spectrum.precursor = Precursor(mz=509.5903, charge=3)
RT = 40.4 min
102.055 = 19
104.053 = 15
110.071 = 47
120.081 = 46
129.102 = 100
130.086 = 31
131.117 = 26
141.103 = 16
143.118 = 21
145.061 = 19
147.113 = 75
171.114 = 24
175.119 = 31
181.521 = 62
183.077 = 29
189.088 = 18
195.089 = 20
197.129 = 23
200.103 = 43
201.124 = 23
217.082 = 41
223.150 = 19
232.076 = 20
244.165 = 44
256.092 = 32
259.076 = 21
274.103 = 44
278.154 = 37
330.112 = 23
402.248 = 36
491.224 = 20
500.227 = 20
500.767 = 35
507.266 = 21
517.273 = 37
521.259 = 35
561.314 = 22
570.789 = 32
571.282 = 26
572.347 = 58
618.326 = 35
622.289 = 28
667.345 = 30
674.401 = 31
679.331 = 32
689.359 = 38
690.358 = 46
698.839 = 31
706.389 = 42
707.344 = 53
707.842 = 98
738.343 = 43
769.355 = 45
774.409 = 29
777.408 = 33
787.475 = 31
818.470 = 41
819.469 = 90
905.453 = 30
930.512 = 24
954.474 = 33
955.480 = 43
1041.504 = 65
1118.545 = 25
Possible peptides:
1. IGSEVSGKFDASAMK (99%)
Modifications: none
Calculated mass: 1525.7446 Da
Matched intensity: 29%
Backbone bonds with an ion: 10 of 14
Protein's organism: Toxoplasma gondii
Fragment assignments: 102.055 [immonium E], 104.053 [immonium M], 120.081 [immonium F], 129.102 [y1-H2O], 130.086 [y1-NH3], 143.118 [a2], 147.113 [y1], 171.114 [b2], 278.154 [y2], 507.266 [y5], 521.259 [y10^2], 570.789 [y11^2], 622.289 [y6], 707.344 [y14^2], 769.355 [y7], 954.474 [y9], 1041.504 [y10]
Probably mixed in: EGSHDVLVATDVAGR [z=3] - 175.119 [y1], 274.103 [b3], 402.248 [y4], 517.273 [y5], 618.326 [y6], 689.359 [y7], 738.343 [b7]

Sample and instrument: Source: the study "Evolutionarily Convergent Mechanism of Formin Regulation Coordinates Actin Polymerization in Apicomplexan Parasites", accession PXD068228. The sample derives from Toxoplasma gondii ME49. The study asks how formin 1 (FRM1) in Toxoplasma gondii is positioned at the parasite apex and regulated during the switch from intracellular replication to motility. Proteins bound to beads, likely co-purifying with FRM1, were identified by mass spectrometry; this revealed a complex with a protein methyltransferase. Enzymatic digestion was performed using trypsin. The measurements were made on Orbitrap Eclipse.